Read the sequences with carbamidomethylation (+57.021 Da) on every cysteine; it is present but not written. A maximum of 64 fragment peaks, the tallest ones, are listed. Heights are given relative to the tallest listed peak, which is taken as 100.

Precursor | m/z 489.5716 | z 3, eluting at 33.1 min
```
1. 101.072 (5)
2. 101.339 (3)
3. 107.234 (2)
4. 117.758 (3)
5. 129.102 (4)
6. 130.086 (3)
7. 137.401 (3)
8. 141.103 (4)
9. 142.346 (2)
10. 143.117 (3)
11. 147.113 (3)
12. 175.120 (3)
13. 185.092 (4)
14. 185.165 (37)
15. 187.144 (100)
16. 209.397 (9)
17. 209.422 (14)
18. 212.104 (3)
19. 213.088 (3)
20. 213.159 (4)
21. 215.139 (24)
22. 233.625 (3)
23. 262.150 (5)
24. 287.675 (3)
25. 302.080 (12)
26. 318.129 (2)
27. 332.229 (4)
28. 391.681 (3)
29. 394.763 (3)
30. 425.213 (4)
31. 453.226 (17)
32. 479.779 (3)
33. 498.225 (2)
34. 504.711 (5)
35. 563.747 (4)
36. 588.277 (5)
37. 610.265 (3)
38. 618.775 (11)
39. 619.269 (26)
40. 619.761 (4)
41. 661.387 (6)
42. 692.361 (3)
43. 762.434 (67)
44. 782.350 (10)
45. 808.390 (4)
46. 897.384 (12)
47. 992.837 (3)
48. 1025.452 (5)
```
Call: LVQTQDGHYYSR
Assignment confidence: 0.99
Modified residues: none | Formula: C64H95N19O21 | Calculated mass: 1465.6950 Da | Mass error: -1.4 ppm | Cleavages seen: 8 of 11 | From protein: Gram-positive cocci surface proteins LPxTG domain-containing protein (BSQ49_12635, A0A3S6QXX4) | Residues: 416-427
Marked peaks:
```
1. 101.072 (5) imm Q
2. 101.339 (3) unknown
3. 107.234 (2) unknown
4. 117.758 (3) unknown
5. 129.102 (4) unknown
6. 130.086 (3) unknown
7. 137.401 (3) unknown
8. 141.103 (4) unknown
9. 142.346 (2) unknown
10. 143.117 (3) unknown
11. 147.113 (3) unknown
12. 175.120 (3) y1
13. 185.092 (4) unknown
14. 185.165 (37) a2
15. 187.144 (100) unknown
16. 209.397 (9) unknown
17. 209.422 (14) unknown
18. 212.104 (3) unknown
19. 213.088 (3) unknown
20. 213.159 (4) b2
21. 215.139 (24) unknown
22. 233.625 (3) unknown
23. 262.150 (5) y2
24. 287.675 (3) unknown
25. 302.080 (12) unknown
26. 318.129 (2) unknown
27. 332.229 (4) unknown
28. 391.681 (3) y6++
29. 394.763 (3) unknown
30. 425.213 (4) y3
31. 453.226 (17) unknown
32. 479.779 (3) unknown
33. 498.225 (2) unknown
34. 504.711 (5) y8-NH3++
35. 563.747 (4) y9++
36. 588.277 (5) y4
37. 610.265 (3) unknown
38. 618.775 (11) y10-H2O++
39. 619.269 (26) y10-NH3++
40. 619.761 (4) unknown
41. 661.387 (6) unknown
42. 692.361 (3) unknown
43. 762.434 (67) unknown
44. 782.350 (10) y6
45. 808.390 (4) unknown
46. 897.384 (12) y7
47. 992.837 (3) unknown
48. 1025.452 (5) unknown
```

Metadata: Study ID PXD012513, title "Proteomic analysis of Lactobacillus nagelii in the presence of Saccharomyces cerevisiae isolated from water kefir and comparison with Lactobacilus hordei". Recorded for this sample: organism: Liquorilactobacillus hordei; strain: TMW 1.1822; material: whole culture cells; treatment: none (single culture); time: 10 hour; medium: water kefir medium. For digestion, trypsin was used. The instrument was Q Exactive HF, and the fragmentation method was HCD.